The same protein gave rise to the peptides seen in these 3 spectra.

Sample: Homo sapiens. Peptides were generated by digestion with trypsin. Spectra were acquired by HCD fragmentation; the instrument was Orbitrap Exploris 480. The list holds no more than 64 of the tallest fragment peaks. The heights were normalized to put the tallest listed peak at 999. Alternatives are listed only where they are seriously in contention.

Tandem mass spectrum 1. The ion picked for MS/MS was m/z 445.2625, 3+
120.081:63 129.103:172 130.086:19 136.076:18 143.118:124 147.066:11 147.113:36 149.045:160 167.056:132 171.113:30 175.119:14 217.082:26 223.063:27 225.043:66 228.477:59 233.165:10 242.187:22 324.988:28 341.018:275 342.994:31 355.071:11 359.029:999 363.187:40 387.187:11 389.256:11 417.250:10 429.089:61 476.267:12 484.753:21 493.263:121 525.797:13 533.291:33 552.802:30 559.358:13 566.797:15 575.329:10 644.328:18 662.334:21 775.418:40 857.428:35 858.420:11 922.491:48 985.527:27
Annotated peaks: 147.113 y1 +K, 363.187 y3 +SE, 476.267 y4 +I, 533.291 y5 +G, 662.334 y6 +E, 775.418 y7 +I, 922.491 y8 +F, 525.797 y9^2 +K, 171.113 b2 +AV, 559.358 b5 +LKF, 129.103 y1-H2O, 130.086 y1-NH3, 644.328 y6-H2O, 143.118 a2, 120.081 F immonium
Candidate: AVLKFIEGISEK (99%)

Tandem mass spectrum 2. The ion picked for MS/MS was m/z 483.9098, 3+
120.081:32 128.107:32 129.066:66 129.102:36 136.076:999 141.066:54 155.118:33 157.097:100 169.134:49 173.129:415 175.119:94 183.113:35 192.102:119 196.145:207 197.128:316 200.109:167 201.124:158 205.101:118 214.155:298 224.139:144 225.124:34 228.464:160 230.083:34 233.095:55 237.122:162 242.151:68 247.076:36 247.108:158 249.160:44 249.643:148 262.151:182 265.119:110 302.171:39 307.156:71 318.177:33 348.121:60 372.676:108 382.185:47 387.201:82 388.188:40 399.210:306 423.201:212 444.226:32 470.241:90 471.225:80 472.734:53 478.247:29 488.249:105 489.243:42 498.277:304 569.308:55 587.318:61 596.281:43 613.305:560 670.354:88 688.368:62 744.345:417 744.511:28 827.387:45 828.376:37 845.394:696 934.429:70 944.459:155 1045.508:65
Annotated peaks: 175.119 y1 +R, 262.151 y2 +S, 399.210 y3 +H, 200.109 y3^2, 498.277 y4 +V, 249.643 y4^2, 613.305 y5 +D, 307.156 y5^2, 744.345 y6 +M, 372.676 y6^2, 845.394 y7 +T, 423.201 y7^2, 944.459 y8 +V, 472.734 y8^2, 1045.508 y9 +T, 242.151 b2 +QL, 382.185 y3-NH3, 596.281 y5-NH3, 827.387 y7-H2O, 224.139 b2-H2O, 225.124 b2-NH3, 387.201 b3-H2O, 388.188 b3-NH3, 488.249 b4-H2O, 587.318 b5-H2O, 688.368 b6-H2O, 934.429 b8-H2O, 214.155 a2, 173.129 internal TV-CO, 183.113 internal TV-H2O, 201.124 internal TV, 205.101 internal TM-CO, 233.095 internal TM, 237.122 internal YT-CO, 247.076 internal MD, 247.108 internal YT-H2O, 265.119 internal YT, 302.171 internal TVT, 348.121 internal TMD, 136.076 Y immonium
Candidate: QLYTVTMDVHSR (99%)

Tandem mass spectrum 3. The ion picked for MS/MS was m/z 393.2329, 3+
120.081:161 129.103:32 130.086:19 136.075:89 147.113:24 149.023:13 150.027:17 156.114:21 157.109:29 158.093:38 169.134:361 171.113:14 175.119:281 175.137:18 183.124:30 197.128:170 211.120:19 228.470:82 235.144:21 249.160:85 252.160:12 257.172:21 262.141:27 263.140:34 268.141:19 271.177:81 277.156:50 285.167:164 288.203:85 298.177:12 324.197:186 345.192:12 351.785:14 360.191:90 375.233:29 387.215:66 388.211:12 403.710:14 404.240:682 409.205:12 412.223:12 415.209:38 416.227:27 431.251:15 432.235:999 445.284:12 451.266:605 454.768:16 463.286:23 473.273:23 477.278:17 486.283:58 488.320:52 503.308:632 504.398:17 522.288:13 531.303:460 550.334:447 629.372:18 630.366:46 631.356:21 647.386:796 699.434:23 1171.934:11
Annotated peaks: 175.119 y1 +R, 288.203 y2 +L, 451.266 y3 +Y, 550.334 y4 +V, 647.386 y5 +P, 324.197 y5^2, 285.167 b3 +RAG, 432.235 b4 +F, 531.303 b5 +V, 157.109 y1-H2O, 158.093 y1-NH3, 271.177 y2-NH3, 630.366 y5-NH3, 211.120 b2-NH3, 268.141 b3-NH3, 415.209 b4-NH3, 257.172 a3, 404.240 a4, 503.308 a5, 169.134 internal VP-CO, 197.128 internal VP, 235.144 internal VY-CO, 249.160 internal YL-CO, 263.140 internal VY, 277.156 internal YL, 360.191 internal PVY, 473.273 internal PVYL, 120.081 F immonium, 136.075 Y immonium
Candidate: RAGFVPVYLR (99%)

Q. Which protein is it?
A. RNA cytidine acetyltransferase (NAT10, Q9H0A0).

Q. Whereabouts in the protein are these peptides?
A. QLYTVTMDVHSR (159-170), AVLKFIEGISEK (263-274), RAGFVPVYLR (725-734).

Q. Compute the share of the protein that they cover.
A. Together they cover 34 out of 1025 residues (3%).